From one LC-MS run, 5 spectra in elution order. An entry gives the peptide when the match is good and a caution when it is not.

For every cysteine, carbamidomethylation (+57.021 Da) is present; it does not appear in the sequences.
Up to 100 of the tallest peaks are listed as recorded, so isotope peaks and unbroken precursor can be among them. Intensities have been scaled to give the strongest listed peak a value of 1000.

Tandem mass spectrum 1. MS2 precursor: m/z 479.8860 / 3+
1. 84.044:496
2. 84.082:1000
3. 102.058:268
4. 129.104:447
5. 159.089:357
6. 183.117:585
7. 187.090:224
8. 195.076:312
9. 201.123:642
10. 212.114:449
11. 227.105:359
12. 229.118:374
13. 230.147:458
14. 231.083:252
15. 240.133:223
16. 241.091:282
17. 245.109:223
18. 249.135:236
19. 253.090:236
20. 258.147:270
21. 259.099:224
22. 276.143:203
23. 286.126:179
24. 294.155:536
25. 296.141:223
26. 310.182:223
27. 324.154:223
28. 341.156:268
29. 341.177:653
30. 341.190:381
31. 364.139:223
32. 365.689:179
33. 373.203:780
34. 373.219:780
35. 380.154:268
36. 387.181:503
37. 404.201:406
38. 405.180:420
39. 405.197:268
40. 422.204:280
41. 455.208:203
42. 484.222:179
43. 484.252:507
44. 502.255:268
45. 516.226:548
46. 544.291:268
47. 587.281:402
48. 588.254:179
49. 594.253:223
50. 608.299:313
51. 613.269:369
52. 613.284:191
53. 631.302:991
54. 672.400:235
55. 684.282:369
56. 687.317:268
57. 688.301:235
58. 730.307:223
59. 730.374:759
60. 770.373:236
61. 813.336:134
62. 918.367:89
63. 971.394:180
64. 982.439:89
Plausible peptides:
- KEEEANEWQM[+15.9949]K - 90%
Modifications: oxidation on M10
Observed mass: 1436.636 Da
Annotated peaks:
| m/z | ion |
|---|---|
| 84.082 | imm. K-NH3 |
| 516.226 | b4 |
| 294.155 | y2 |
| 387.181 | b3 |
| 84.044 | imm. E-H2O |
| 230.147 | a2 |
| 129.104 | y1-H2O |
| 405.180 | y3-NH3 |
| 404.201 | y3-H2O |
| 587.281 | b5 |
| 684.282 | b6-NH3 |
| 159.089 | imm. W |
| 608.299 | y4 |
| 422.204 | y3 |
| 258.147 | b2 |
| 102.058 | imm. E |
| 544.291 | y4-CH4SO |
| 240.133 | b2-H2O |
| 296.141 | y4-NH3^2+ |
| 276.143 | y2-H2O |
| 813.336 | b7-NH3 |

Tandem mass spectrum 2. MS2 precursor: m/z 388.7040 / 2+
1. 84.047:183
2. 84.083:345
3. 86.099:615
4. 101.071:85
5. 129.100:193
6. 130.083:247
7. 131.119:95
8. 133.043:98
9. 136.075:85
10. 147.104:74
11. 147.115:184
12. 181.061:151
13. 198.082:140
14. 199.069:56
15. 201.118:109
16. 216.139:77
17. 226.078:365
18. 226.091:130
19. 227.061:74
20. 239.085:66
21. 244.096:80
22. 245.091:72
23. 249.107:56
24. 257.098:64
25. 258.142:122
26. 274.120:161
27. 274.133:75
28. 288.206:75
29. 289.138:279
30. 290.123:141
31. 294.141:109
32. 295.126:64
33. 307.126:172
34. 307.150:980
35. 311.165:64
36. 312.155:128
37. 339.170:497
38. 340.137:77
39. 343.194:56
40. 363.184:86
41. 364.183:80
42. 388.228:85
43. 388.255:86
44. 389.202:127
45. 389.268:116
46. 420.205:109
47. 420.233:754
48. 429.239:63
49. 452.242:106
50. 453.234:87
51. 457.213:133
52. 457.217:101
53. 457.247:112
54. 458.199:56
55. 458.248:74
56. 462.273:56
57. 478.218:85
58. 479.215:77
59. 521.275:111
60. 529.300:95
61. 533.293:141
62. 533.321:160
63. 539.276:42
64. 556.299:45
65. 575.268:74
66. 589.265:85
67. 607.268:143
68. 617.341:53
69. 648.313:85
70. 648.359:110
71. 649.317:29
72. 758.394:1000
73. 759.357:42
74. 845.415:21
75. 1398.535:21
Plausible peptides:
- GADIICK - 45%
- GADLICK - 45%
Observed mass: 775.393 Da
Annotated peaks for the first candidate:
| m/z | ion |
|---|---|
| 307.150 | y2 |
| 420.233 | y3 |
| 86.099 | imm. L/I |
| 339.170 | b4-H2O |
| 84.083 | imm. K-NH3 |
| 289.138 | y2-H2O |
| 147.115 | y1 |
| 533.321 | y4 |
| 290.123 | y2-NH3 |
| 133.043 | imm. C(cam) |
| 101.071 | a2 |
| 244.096 | b3 |

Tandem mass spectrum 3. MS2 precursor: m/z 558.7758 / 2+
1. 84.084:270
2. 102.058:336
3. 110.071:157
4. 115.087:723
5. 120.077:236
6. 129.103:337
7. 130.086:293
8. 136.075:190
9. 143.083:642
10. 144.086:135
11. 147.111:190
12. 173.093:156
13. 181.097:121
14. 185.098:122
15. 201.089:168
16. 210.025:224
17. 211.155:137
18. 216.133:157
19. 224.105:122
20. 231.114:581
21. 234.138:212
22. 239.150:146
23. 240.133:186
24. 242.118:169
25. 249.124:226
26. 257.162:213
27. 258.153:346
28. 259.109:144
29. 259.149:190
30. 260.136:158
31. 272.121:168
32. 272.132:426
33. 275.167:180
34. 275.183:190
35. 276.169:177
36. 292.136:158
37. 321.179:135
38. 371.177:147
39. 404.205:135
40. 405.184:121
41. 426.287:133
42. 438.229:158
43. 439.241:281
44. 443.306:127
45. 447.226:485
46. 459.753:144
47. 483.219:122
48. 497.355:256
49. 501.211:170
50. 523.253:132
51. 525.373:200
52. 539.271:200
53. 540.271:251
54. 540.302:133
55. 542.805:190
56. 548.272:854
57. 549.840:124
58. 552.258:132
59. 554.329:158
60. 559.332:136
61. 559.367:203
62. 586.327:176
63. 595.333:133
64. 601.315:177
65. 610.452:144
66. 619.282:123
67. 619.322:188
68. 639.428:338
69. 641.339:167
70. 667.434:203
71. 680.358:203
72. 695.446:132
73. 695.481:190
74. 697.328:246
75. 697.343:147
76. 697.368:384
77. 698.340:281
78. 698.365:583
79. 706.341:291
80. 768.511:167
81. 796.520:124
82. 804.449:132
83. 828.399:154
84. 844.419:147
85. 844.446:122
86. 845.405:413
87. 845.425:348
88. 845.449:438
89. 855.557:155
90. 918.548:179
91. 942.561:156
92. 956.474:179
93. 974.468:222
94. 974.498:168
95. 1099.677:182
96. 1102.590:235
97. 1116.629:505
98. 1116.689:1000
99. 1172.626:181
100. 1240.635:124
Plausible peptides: no reliable match
Observed mass: 1115.537 Da

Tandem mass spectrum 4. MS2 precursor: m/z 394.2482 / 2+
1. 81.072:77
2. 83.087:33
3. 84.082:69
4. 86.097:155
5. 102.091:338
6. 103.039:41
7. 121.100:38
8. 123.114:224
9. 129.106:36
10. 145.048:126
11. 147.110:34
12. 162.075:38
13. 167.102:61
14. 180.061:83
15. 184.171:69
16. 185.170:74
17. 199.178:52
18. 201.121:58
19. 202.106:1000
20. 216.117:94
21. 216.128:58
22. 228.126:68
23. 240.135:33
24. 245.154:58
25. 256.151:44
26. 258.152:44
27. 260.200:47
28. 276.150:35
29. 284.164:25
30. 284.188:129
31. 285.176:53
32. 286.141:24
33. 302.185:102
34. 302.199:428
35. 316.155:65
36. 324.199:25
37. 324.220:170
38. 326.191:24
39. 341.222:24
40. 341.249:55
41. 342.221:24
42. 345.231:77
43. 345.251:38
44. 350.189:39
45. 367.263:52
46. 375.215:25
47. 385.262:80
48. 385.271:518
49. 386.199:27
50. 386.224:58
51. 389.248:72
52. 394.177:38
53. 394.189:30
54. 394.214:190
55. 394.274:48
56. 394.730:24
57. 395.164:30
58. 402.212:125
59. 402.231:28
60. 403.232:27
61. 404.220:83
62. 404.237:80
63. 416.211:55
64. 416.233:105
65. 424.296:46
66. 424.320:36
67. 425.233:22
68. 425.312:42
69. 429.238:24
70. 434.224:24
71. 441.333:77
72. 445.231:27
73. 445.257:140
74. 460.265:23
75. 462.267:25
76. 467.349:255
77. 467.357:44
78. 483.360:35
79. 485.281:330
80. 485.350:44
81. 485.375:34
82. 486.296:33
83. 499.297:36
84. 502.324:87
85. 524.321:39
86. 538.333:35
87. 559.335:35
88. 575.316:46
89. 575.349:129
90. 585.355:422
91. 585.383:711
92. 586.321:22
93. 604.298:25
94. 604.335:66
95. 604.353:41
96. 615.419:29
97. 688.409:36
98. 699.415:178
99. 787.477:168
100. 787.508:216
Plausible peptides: unassigned
Observed mass: 786.482 Da

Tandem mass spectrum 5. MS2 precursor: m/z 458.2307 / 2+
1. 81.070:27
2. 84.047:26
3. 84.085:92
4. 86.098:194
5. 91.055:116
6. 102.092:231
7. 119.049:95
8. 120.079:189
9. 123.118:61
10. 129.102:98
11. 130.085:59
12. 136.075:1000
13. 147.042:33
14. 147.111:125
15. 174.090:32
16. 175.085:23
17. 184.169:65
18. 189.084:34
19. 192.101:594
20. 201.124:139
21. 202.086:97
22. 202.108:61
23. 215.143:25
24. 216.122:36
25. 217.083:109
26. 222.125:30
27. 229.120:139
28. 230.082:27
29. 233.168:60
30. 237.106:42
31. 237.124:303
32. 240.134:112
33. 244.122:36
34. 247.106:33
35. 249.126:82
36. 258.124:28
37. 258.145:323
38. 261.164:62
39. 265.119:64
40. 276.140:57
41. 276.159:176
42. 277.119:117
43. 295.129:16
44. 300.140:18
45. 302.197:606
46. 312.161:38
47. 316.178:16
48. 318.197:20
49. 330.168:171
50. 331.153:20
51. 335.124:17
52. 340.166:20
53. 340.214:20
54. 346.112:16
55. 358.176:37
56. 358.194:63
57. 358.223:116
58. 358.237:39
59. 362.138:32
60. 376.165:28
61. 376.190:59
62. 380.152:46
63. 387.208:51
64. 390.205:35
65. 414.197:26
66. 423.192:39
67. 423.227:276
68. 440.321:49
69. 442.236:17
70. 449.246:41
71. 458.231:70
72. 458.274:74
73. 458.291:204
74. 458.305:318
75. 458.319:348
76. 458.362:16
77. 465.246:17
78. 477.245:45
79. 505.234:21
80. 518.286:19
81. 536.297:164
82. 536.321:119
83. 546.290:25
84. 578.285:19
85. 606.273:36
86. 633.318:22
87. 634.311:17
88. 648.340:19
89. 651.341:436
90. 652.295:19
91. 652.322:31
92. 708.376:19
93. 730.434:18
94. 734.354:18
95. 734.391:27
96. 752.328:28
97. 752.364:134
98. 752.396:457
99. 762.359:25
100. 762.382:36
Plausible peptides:
- YTDLFEK - 95%
Modifications: none
Observed mass: 914.447 Da
Annotated peaks:
| m/z | ion |
|---|---|
| 136.075 | imm. Y |
| 752.396 | y6 |
| 651.341 | y5 |
| 258.145 | y2-H2O |
| 237.124 | a2 |
| 423.227 | y3 |
| 86.098 | imm. L/I |
| 120.079 | imm. F |
| 276.159 | y2 |
| 330.168 | internal-TDL |
| 536.297 | y4 |
| 229.120 | internal-DL |
| 201.124 | internal-DL-CO |
| 147.111 | y1 |
| 277.119 | internal-FE |
| 217.083 | internal-TD |
| 129.102 | y1-H2O |
| 249.126 | internal-FE-CO |
| 458.231 | parent^2+ |
| 265.119 | b2 |
| 261.164 | internal-LF |
| 233.168 | internal-LF-CO |
| 130.085 | y1-NH3 |
| 376.190 | internal-DLF |
| 380.152 | b3 |
| 477.245 | internal-TDLF |
| 312.161 | internal-TDL-H2O |
| 390.205 | internal-LFE |
| 247.106 | b2-H2O |
| 362.138 | b3-H2O |
| 84.047 | imm. E-H2O |
| 633.318 | y5-H2O |
| 505.234 | internal-DLFE |
| 518.286 | y4-H2O |
| 734.354 | y6-H2O |
| 634.311 | y5-NH3 |

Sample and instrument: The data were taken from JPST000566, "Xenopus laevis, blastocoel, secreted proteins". Organism(s): Xenopus laevis. Proteome analysis of blastocoel fluid from Xenopus laevis embryos to identify secreted proteins, using sensitive nanoLC-MS/MS with miniaturized spray columns. Protein cleavage by trypsin.